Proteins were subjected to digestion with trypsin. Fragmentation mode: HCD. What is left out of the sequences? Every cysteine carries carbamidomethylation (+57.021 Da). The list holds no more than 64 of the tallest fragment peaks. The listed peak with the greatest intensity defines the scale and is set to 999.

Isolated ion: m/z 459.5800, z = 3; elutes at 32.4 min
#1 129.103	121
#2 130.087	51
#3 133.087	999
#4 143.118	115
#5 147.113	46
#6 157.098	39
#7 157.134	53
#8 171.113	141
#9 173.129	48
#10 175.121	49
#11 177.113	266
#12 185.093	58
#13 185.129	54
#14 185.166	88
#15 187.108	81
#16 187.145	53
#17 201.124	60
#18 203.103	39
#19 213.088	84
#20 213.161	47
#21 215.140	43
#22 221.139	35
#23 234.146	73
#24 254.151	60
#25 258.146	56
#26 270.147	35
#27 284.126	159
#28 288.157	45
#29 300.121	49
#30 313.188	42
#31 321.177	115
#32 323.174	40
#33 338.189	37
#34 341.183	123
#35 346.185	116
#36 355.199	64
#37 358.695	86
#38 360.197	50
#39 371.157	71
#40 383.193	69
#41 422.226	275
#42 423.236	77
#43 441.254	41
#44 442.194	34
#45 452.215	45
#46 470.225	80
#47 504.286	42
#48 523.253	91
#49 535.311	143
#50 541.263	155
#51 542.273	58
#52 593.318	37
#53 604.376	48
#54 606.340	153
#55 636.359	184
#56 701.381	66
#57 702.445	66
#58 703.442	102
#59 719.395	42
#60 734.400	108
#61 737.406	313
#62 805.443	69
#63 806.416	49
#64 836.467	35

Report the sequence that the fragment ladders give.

For the precursor at m/z 459.5800 in charge state 3+, the neutral mass is 1375.718 Da.

The y series is read from the C-terminus and starts from water plus a proton (19.018):
y1 147.113: +128.095 = K
y2 234.146: +87.033 = S
y3 321.177: +87.031 = S
y4 422.226: +101.049 = T
y5 535.311: +113.085 = L/I
y6 636.359: +101.048 = T
y7 737.406: +101.047 = T
Step from the final y ion to the whole peptide (MH+): 639.32 = an open gap

b series from the N-terminal end, starting value H+ (1.007):
b2 171.113: +170.106 = possibly A + V, or G + L/I (order not shown)
b3 258.146: +87.033 = S
b4 355.199: +97.053 = P
b5 470.225: +115.026 = D
b6 541.263: +71.038 = A

Given the precursor mass, the b ion at 541.263 and the y ion at 737.406 break bonds that are 99.06 apart: V

Combined: [gap 170.106]SPDAVTTLTSSK. These steps give only the mass of each gap. Leu and Ile weigh the same, so both are written L.

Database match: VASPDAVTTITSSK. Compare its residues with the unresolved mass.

170.106 = VA (calculated 170.106)
Whole peptide: calculated 1375.719 Da, measured 1375.718.

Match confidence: very likely
Peak labels: 147.113 = y1 +K, 234.146 = y2 +S, 321.177 = y3 +S, 422.226 = y4 +T, 535.311 = y5 +I, 636.359 = y6 +T, 737.406 = y7 +T, 171.113 = b2 +VA, 258.146 = b3 +S, 355.199 = b4 +P, 470.225 = b5 +D, 541.263 = b6 +A, 129.103 = y1-18, 130.087 = y1-17, 203.103 = y4-17^2, 719.395 = y7-18, 360.197 = y7-18^2, 452.215 = b5-18, 523.253 = b6-18, 143.118 = a2, 284.126 = int(PDA), 300.121 = int(SPD), 371.157 = int(ASPD), 383.193 = int(PDAV)